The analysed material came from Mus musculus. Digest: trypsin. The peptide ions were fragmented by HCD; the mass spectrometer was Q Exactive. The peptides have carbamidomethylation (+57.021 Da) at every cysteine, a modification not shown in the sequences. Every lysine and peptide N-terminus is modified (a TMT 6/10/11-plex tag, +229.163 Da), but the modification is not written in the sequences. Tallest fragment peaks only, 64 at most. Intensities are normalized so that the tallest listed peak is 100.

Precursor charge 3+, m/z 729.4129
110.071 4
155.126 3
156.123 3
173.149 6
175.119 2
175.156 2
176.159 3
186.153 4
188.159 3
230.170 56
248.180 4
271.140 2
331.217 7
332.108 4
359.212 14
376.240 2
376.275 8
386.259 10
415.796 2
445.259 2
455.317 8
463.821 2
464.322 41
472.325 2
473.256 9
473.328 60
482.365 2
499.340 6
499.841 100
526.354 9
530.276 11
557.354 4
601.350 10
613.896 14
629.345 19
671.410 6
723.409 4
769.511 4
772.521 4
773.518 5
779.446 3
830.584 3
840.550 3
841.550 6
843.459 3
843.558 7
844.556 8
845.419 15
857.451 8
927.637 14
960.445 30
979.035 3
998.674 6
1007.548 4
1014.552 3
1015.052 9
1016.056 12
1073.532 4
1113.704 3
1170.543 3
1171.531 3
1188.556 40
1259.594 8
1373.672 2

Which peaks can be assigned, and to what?
y1+ at 376.275, y2+ at 473.328, y3+ at 830.584, y3++ at 415.796, y4+ at 927.637, y4++ at 464.322, y5+ at 998.674, y5++ at 499.841, y6+ at 1113.704, y6++ at 557.354, y7++ at 613.896, y8++ at 671.410, y10++ at 779.446, b1+ at 359.212, b2+ at 473.256, b3+ at 530.276, b4+ at 629.345, b6+ at 845.419, b7+ at 960.445, b8+ at 1073.532, b9+ at 1188.556, b10+ at 1259.594, b12++ at 857.451, y2-H2O+ at 455.317, b9-H2O+ at 1170.543, b9-NH3+ at 1171.531, a1+ at 331.217, a2+ at 445.259, a4+ at 601.350, precursor-H2O+++ at 723.409, int NGV at 271.140, int TDD at 332.108, int APK at 526.354, cleaved tag at 230.170

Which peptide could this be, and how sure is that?
ENGVTDDLDAPKPK
Match probability: 99%

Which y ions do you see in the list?
y1, y2, y3, y4, y5, y6, y7, y8 and y10.

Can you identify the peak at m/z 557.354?
The ion at m/z 557.354 is y6++, corresponding to the last 6 residues (DAPKPK), charge 2+.

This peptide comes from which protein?
ATP-dependent RNA helicase DDX50 (Ddx50, Q99MJ9), residues 49 to 62.